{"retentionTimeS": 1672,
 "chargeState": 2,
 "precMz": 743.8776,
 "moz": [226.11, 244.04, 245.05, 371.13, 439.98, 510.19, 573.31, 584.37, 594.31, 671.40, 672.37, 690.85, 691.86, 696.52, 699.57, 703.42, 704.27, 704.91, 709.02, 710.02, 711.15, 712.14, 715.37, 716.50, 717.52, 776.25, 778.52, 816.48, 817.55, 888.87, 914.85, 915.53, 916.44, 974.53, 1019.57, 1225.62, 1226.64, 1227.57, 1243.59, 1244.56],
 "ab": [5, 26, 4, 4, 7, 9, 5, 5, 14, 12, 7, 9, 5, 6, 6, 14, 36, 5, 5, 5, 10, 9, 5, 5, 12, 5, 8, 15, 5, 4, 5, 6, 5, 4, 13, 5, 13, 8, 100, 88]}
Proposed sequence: [+27.9949]-IQTSNVTNKNDPK [less likely, 35%]
Peak assignments: 226.11 = y2-H2O; 244.04 = y2; 371.13 = b3; 584.37 = y5-NH3; 671.40 = b6; 672.37 = b6 isotope; 715.37 = y6; 816.48 = y7; 817.55 = y7 isotope; 915.53 = y8; 1225.62 = b11-H2O; 1226.64 = b11-NH3; 1227.57 = b11-NH3 isotope; 1243.59 = b11; 1244.56 = b11 isotope

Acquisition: Species in the dataset: Mus musculus and Rattus norvegicus. Recorded for this sample: material: brain membrane fraction; treatment: affinity purification with anti-GBRG2; method: Orbitrap Elite, CID top10. The protease here was trypsin. MS2 resolution: low (0.5 m/z tolerance).